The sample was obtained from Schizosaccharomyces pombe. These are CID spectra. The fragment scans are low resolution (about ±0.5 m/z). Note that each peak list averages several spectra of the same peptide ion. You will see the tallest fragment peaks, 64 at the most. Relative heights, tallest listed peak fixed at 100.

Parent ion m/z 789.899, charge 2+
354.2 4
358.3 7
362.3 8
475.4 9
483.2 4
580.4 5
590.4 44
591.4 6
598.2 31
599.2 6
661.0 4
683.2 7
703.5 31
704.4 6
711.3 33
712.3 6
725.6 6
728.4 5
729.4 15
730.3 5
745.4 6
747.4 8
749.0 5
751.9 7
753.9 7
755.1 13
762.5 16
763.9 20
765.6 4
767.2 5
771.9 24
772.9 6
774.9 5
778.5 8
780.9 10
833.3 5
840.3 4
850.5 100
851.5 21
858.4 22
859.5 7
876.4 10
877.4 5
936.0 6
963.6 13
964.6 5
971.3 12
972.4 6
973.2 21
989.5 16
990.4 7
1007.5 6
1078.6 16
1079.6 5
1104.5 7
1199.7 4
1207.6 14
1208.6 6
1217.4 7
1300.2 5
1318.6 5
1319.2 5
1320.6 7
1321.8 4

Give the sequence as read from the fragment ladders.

Precursor neutral mass is 1577.783 Da (m/z 789.899, charge state 2+).

y series, C-terminal residue first, counted from water plus a proton (19.018):
y 362.3: +343.3 = a gap of unknown composition
y 475.4: +113.1 = L/I
y 590.4: +115.0 = D
y 703.5: +113.1 = L/I
y 850.5: +147.0 = F
y 963.6: +113.1 = L/I
y 1078.6: +115.0 = D
y 1207.6: +129.0 = E
Step from the last y ion to MH+: 371.2 = a gap of unknown composition

Start at 1.007 (a proton) and follow the b series from the N-terminus:
b 729.4: +728.4 = a gap of unknown composition
b 876.4: +147.0 = F
b 989.5: +113.1 = L/I
b 1104.5: +115.0 = D
b 1318.6: +214.1 = a gap that could be D + V, or L/I + T
What remains between the final b ion and the whole peptide (MH+, less water)? 242.2 = a gap that could be E + L/I, or K/Q + N

Given the precursor mass, the b ion at 1318.6 and the y ion at 362.3 break bonds that are 101.1 apart: T

What the steps support is <371.2>EDLFLDLT<242.2>; they leave the rest open. L stands for leucine or isoleucine, which have the same mass.

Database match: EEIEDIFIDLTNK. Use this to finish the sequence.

371.2 = EEI (calculated 371.169)
242.2 = NK (calculated 242.138)
Peptide mass: 1577.782 Da (calculated).

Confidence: 99%
Interpreted peaks:
y3	362.3
y4	475.4
y5	590.4
y6	703.5
y7	850.5
y8	963.6
y9	1078.6
y10	1207.6
y11++	661.0
y12++	725.6
b6	729.4
b7	876.4
b8	989.5
b9	1104.5
b11	1318.6
b3-H2O	354.2
b4-H2O	483.2
b5-H2O	598.2
b6-H2O	711.3
b7-H2O	858.4
b10-H2O	1199.7
p-H2O++	780.9
y5 iso1	591.4
b5-H2O iso1	599.2
y6 iso1	704.4
b6-H2O iso1	712.3
b6 iso1	730.3
y7 iso1	851.5
b7-H2O iso1	859.5
b7 iso1	877.4
y8 iso1	964.6
b8 iso1	990.4
y9 iso1	1079.6
y10 iso1	1208.6